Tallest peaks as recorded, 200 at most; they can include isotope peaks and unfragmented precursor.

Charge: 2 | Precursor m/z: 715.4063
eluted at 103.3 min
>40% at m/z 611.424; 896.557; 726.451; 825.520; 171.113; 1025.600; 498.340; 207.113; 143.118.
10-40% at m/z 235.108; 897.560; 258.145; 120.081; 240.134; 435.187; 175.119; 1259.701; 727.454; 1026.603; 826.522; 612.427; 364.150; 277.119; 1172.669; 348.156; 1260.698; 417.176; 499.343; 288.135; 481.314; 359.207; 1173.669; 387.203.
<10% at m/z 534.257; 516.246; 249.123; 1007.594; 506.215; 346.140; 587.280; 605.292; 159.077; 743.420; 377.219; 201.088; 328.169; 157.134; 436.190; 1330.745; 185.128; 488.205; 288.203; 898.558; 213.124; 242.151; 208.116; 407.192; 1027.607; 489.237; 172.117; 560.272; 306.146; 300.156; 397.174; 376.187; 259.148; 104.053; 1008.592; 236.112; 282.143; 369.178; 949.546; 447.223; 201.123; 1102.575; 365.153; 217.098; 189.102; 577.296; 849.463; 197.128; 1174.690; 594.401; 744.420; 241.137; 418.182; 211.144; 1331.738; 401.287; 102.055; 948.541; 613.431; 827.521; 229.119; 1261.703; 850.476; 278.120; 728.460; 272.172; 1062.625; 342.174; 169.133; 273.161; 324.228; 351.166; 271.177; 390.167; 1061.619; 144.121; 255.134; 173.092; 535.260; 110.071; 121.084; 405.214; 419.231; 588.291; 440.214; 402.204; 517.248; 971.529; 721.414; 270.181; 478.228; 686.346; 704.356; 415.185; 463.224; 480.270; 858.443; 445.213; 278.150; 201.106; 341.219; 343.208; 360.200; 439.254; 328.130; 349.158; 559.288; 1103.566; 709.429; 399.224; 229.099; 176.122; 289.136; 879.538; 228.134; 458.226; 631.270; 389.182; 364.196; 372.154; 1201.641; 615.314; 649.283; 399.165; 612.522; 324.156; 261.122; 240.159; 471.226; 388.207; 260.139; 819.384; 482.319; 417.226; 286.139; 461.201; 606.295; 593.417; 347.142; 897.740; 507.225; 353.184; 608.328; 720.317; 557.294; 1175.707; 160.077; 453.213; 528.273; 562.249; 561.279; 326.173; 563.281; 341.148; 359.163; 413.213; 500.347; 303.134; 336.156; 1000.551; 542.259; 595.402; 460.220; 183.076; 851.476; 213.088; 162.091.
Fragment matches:
| m/z | ion |
|---|---|
| 175.119 | y1 |
| 288.203 | y2 |
| 401.287 | y3 |
| 498.340 | y4 |
| 611.424 | y5 |
| 726.451 | y6 |
| 825.520 | y7 |
| 896.557 | y8 |
| 1025.600 | y9 |
| 1172.669 | y10 |
| 1259.701 | y11 |
| 1330.745 | y12 |
| 171.113 | b2 |
| 258.145 | b3 |
| 405.214 | b4 |
| 534.257 | b5 |
| 605.292 | b6 |
| 704.356 | b7 |
| 819.384 | b8 |
| 271.177 | y2-NH3 |
| 481.314 | y4-NH3 |
| 594.401 | y5-NH3 |
| 709.429 | y6-NH3 |
| 879.538 | y8-NH3 |
| 1007.594 | y9-H2O |
| 240.134 | b3-H2O |
| 387.203 | b4-H2O |
| 516.246 | b5-H2O |
| 587.280 | b6-H2O |
| 686.346 | b7-H2O |
| 143.118 | a2 |
| 377.219 | a4 |
| 577.296 | a6 |
| 159.077 | int AS |
| 173.092 | int EA-CO |
| 183.076 | int EA-H2O |
| 201.088 | int EA |
| 201.123 | int DL-CO |
| 207.113 | int SF-CO |
| 211.144 | int LP |
| 217.098 | int SF-H2O |
| 229.119 | int DL |
| 235.108 | int SF |
| 249.123 | int FE-CO |
| 277.119 | int FE |
| 282.143 | int EAV-H2O |
| 286.139 | int AVD |
| 288.135 | int ASF-H2O |
| 300.156 | int EAV |
| 306.146 | int ASF |
| 324.228 | int LPL |
| 326.173 | int DLP |
| 346.140 | int SFE-H2O |
| 348.156 | int FEA |
| 364.150 | int SFE |
| 399.224 | int AVDL |
| 415.185 | int EAVD |
| 435.187 | int ASFE |
| 439.254 | int DLPL |
| 447.223 | int FEAV |
| 102.055 | imm. E |
| 120.081 | imm. F |
| 121.084 | imm. F iso1 |
| 144.121 | a2 iso1 |
| 172.117 | b2 iso1 |
| 176.122 | y1 iso1 |
| 208.116 | int SF-CO iso1 |
| 236.112 | int SF iso1 |
| 241.137 | b3-H2O iso1 |
| 259.148 | b3 iso1 |
| 278.120 | int FE iso1 |
| 289.136 | int ASF-H2O iso1 |
| 347.142 | int SFE-H2O iso1 |
| 349.158 | int FEA iso1 |
| 365.153 | int SFE iso1 |
| 388.207 | b4-H2O iso1 |
| 436.190 | int ASFE iso1 |
| 482.319 | y4-NH3 iso1 |
| 499.343 | y4 iso1 |
| 500.347 | y4 iso2 |
| 517.248 | b5-H2O iso1 |
| 535.260 | b5 iso1 |
| 595.402 | y5-NH3 iso1 |
| 606.295 | b6 iso1 |
| 612.427 | y5 iso1 |
| 613.431 | y5 iso2 |
| 727.454 | y6 iso1 |
| 728.460 | y6 iso2 |
| 826.522 | y7 iso1 |
| 827.521 | y7 iso2 |
| 897.560 | y8 iso1 |
| 898.558 | y8 iso2 |
| 1008.592 | y9-H2O iso1 |
| 1026.603 | y9 iso1 |
| 1027.607 | y9 iso2 |
| 1173.669 | y10 iso1 |
| 1260.698 | y11 iso1 |
| 1261.703 | y11 iso2 |
| 1331.738 | y12 iso1 |
Call: VASFEAVDLPLIR
Confidence: 99%
Not ruled out: none close
Mods: none
Calculated mass: 1428.7977 Da
Mass error: +0.3 ppm
Share of listed intensity explained: 86%
Source protein: N-acetylneuraminate synthase (Pden_3556, A1B7Y2)
Measured neutral mass: 1428.798 Da
Order not fixed by the main ion series: none
Looks chimeric with: IAGIVALHGTDAMEETALLVQLQHAPR [z=4] - b2 185.128, b3 242.151, y2 272.172, y3 343.208, y4 480.270, y5 608.328, y6 721.414, y8 948.541, y9 1061.619

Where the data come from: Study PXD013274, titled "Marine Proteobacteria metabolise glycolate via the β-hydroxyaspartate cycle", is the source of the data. Sample origin: Paracoccus denitrificans PD1222. The sample: strain: PD1222; material: cells; time: mid-exponential phase; extract: SDS lysate, tryptic peptides (SP3). Digest: trypsin. MS used: Q Exactive.